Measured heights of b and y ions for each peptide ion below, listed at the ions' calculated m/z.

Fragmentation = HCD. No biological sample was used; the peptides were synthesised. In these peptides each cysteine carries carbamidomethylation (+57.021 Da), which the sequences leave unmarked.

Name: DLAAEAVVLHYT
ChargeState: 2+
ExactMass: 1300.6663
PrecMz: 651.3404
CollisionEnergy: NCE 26
mzs: [120.066, 229.118, 283.129, 300.155, 366.208, 371.193, 420.188, 466.248, 500.235, 501.766, 510.280, 533.272, 537.285, 571.272, 593.827, 632.340, 670.341, 731.409, 769.409, 802.446, 882.493, 931.488, 1002.525, 1019.552, 1073.563, 1182.615]
intensities: [573, 9037, 1782, 9999, 116, 4277, 4497, 212, 2661, 285, 386, 3095, 450, 3274, 170, 5678, 2021, 4582, 1057, 6415, 367, 6347, 6244, 1087, 4899, 258]
ann: ["y1", "b2", "y2", "b3", "y6++", "b4", "y3", "y8++", "b5", "y9++", "b10++", "y4", "y10++", "b6", "y11++", "y5", "b7", "y6", "b8", "y7", "b9", "y8", "y9", "b10", "y10", "b11"]

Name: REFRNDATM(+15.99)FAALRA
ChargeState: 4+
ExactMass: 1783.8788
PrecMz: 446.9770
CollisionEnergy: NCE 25
mzs: [215.642, 246.156, 251.161, 286.151, 295.164, 324.695, 330.830, 359.240, 379.842, 409.699, 428.865, 430.277, 445.217, 452.544, 495.741, 501.314, 569.259, 642.793, 648.383, 678.312, 713.830]
intensities: [161, 177, 138, 115, 42, 156, 98, 1710, 843, 618, 55, 9999, 723, 82, 2998, 3300, 9843, 5444, 2055, 518, 56]
ann: ["y4++", "y2", "y5++", "b2", "b4++", "y6++", "b8+++", "y3", "b9+++", "b6++", "b10+++", "y4", "b7++", "b11+++", "b8++", "y5", "b9++", "b10++", "y6", "b11++", "b12++"]

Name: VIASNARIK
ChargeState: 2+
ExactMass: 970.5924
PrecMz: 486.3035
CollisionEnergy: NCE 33
mzs: [147.113, 213.160, 260.197, 284.197, 301.193, 344.709, 371.229, 380.227, 416.298, 436.769, 487.335, 601.378, 688.410, 712.410, 759.447, 825.494, 872.531]
intensities: [435, 1966, 61, 304, 27, 256, 144, 967, 91, 845, 363, 683, 2384, 117, 9999, 41, 801]
ann: ["y1", "b2", "y2", "b3", "y5++", "y6++", "b4", "y7++", "y3", "y8++", "y4", "y5", "y6", "b7", "y7", "b8", "y8"]

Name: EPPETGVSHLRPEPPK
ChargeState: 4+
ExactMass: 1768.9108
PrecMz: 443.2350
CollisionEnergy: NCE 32
mzs: [147.113, 227.103, 244.166, 284.160, 324.155, 341.218, 434.226, 477.241, 515.279, 567.314, 602.309, 659.367, 723.415, 723.889, 772.415]
intensities: [4099, 6044, 4148, 1407, 2441, 9999, 495, 637, 520, 877, 1499, 936, 418, 682, 480]
ann: ["y1", "b2", "y2", "y5++", "b3", "y3", "b12+++", "b13+++", "y14+++", "y5", "b11++", "y12++", "y6", "y13++", "y14++"]

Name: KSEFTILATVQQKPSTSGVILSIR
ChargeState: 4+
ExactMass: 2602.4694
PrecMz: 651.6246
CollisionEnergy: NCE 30
mzs: [173.092, 175.119, 216.134, 244.663, 288.203, 301.205, 345.177, 375.235, 410.234, 445.753, 488.319, 492.245, 496.277, 565.332, 593.293, 601.403, 629.380, 693.409, 700.472, 706.377, 806.973, 819.461, 844.525, 857.497, 890.498, 893.015, 949.557, 952.510, 991.546, 1002.044, 1090.614, 1129.658, 1257.753, 1346.731]
intensities: [550, 1741, 361, 407, 735, 1033, 246, 6367, 940, 666, 9999, 314, 741, 676, 1407, 7670, 1363, 487, 685, 5473, 1247, 3432, 489, 1743, 1969, 1406, 605, 2040, 1420, 1047, 601, 3381, 405, 413]
ann: ["b3++", "y1", "b2", "y4++", "y2", "y5++", "b3", "y3", "b7++", "b8++", "y4", "b4", "b9++", "y11++", "b5", "y5", "y12++", "y13++", "y6", "b6", "y15++", "b7", "y8", "y16++", "b8", "y17++", "y18++", "b18++", "b9", "b19++", "b10", "y11", "y12", "b12"]